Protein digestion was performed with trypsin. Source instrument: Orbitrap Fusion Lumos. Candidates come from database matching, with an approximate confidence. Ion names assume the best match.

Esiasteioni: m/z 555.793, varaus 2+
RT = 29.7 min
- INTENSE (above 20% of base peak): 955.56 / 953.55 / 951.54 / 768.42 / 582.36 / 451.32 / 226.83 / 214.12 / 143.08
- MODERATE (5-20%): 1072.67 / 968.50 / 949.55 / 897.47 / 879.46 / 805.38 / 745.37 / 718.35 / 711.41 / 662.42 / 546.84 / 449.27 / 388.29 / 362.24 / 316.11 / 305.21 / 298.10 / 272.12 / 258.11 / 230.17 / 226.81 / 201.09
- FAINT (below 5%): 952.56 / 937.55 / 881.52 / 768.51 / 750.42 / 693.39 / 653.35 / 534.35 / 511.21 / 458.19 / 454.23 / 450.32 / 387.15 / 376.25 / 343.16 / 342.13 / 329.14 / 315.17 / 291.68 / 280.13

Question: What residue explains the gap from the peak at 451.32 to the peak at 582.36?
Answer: The gap equals 131.04 and corresponds to methionine (M), which has a residue mass of 131.04.

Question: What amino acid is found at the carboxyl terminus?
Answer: Lysine [K].

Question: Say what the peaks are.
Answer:
451.32	y1 +K[+304.2071]
582.36	y2 +M
711.41	y3 +E
768.42	y4 +G
897.47	y5 +E
968.50	y6 +A
143.08	b2 +AA
214.12	b3 +A
343.16	b4 +E
693.39	y3-H2O
750.42	y4-H2O
879.46	y5-H2O
511.21	b6-H2O
315.17	a4
201.09	int AE
258.11	int AEG
272.12	int AAE
298.10	int EGE-H2O
316.11	int EGE
329.14	int AAEG
387.15	int AEGE
305.21	whole tag

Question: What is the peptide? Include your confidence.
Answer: AAAEGEMK[+304.2071] (confidence 99%)

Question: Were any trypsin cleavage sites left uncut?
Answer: None.